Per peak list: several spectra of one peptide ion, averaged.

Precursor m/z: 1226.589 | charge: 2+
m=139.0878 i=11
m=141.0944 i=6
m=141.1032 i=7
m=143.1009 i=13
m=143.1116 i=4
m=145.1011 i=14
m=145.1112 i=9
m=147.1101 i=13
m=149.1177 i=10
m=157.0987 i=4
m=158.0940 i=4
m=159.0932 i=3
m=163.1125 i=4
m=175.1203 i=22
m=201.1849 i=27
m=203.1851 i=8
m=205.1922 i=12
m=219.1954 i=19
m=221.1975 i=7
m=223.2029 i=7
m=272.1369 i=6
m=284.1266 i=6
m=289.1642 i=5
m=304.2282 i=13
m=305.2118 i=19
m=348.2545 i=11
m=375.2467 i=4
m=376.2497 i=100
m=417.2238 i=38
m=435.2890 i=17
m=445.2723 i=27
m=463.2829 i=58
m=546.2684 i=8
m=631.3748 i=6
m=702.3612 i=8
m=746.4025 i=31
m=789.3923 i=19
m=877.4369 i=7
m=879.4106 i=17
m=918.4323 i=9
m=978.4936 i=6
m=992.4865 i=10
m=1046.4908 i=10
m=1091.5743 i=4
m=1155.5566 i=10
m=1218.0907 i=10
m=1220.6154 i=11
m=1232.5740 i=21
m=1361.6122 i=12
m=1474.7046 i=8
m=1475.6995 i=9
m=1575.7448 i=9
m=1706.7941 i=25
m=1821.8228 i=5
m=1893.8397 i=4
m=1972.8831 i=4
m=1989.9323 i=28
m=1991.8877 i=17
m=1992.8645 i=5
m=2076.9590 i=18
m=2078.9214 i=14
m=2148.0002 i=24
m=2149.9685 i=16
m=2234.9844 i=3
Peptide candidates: {"(+304.21)-ASPADMTLEWQESGVEGANR": "very high, 99%"}
Modifications: an iTRAQ 8-plex tag on the N-terminus | Explained intensity: 66% | Cleavages seen: 16 of 19 | Stretches of unproven order: P3-A4, G14-V15, G17-A18
Interpreted peaks: 157.10 internal-GV; 158.09 y1-17; 159.09 W immonium; 175.12 y1; 272.14 y2-17; 284.13 internal-PAD; 289.16 y2; 305.21 cleaved tag; 348.25 a1; 376.25 b1; 417.22 y4; 435.29 a2; 445.27 b2-18; 463.28 b2; 546.27 y5; 631.37 b4; 702.36 y7; 746.40 b5; 789.39 y8; 877.44 b6; 918.43 y9; 978.49 b7; 1046.49 y10; 1091.57 b8; 1218.09 parent-17(2+); 1220.62 b9; 1232.57 y11; 1361.61 y12; 1474.70 y13; 1475.70 y13 isotope; 1575.74 y14; 1706.79 y15; 1821.82 y16; 1972.88 y18-17; 1989.93 y18; 2076.96 y19

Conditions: The material is from Escherichia coli. Fragmentation = HCD.